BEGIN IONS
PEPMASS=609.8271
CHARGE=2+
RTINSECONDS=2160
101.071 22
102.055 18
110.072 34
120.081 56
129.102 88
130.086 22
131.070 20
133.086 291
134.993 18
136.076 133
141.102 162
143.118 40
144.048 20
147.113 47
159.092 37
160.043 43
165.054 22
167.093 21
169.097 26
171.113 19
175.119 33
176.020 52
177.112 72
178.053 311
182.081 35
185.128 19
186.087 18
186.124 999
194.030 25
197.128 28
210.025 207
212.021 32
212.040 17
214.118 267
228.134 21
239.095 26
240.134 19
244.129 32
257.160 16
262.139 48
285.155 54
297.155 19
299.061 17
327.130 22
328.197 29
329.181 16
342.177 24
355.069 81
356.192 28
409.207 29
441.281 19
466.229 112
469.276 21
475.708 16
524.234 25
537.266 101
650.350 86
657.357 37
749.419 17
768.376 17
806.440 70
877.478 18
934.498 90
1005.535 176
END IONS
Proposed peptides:
1) (cam)-GVAGAGVLAGFDK: 70%
Ion assignments: y1 (147.113), y2 (262.139), y3 (409.207), y4 (466.229), y5 (537.266), y6 (650.350), y7 (749.419), y8 (806.440), y9 (877.478), y10 (934.498), y11 (1005.535), b2 (214.118), b3 (285.155), b4 (342.177), y1-H2O (129.102), y1-NH3 (130.086), y2-H2O (244.129), a2 (186.124), a3 (257.160), internal VA-CO (143.118), internal VA (171.113), internal LA (185.128), internal GAG (186.087), internal VAG (228.134), immonium F (120.081)

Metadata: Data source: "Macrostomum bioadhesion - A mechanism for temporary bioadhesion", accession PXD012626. Source organism: Macrostomum lignano. For digestion, trypsin was used. Fragmentation by HCD; spectra measured on Q Exactive.